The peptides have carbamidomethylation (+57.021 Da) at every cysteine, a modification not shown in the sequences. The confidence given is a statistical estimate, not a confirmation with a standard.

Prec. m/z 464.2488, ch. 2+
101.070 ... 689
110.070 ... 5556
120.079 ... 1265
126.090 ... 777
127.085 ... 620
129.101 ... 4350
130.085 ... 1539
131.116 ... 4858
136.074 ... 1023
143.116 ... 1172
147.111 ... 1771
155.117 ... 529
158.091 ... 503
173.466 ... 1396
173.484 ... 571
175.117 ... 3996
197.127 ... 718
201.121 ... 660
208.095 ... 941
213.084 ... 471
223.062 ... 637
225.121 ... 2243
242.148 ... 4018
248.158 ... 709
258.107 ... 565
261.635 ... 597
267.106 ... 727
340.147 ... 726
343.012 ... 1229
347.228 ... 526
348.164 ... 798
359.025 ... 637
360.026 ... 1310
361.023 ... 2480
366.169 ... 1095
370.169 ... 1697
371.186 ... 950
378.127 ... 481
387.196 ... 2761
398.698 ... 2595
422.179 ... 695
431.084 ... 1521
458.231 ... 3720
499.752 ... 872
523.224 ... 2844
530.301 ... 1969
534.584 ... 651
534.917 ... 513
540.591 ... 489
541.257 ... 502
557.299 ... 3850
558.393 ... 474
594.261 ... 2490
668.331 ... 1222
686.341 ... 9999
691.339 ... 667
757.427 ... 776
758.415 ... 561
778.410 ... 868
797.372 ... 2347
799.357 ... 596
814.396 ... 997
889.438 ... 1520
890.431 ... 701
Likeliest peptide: LQEVAPDR
Match confidence: secure, 99%
Modified residues: none
Elemental formula: C39H66N12O14
Theoretical neutral mass: 926.4821 Da
Precursor mass error: +1.0 ppm
Share of listed intensity explained: 42%
Cleavages seen: 6 of 7
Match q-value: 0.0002
Precursor neutral mass: 926.483 Da
Order not fixed by the main ion series: P6-D7
Annotation:
* 101.070 = imm(Q)
* 158.091 = y1-17
* 175.117 = y1
* 213.084 = PD internal
* 225.121 = b2-17
* 242.148 = b2
* 258.107 = QE internal
* 370.169 = y3-17
* 371.186 = b3
* 387.196 = y3
* 398.698 = y7-18^2+
* 458.231 = y4
* 557.299 = y5
* 668.331 = y6-18
* 686.341 = y6
* 797.372 = y7-17
* 814.396 = y7

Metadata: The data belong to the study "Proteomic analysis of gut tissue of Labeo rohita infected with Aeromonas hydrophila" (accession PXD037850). The sample was sourced from Labeo rohita. Enzyme: trypsin. The fragmentation method was HCD, and the measurements were made on Orbitrap Fusion.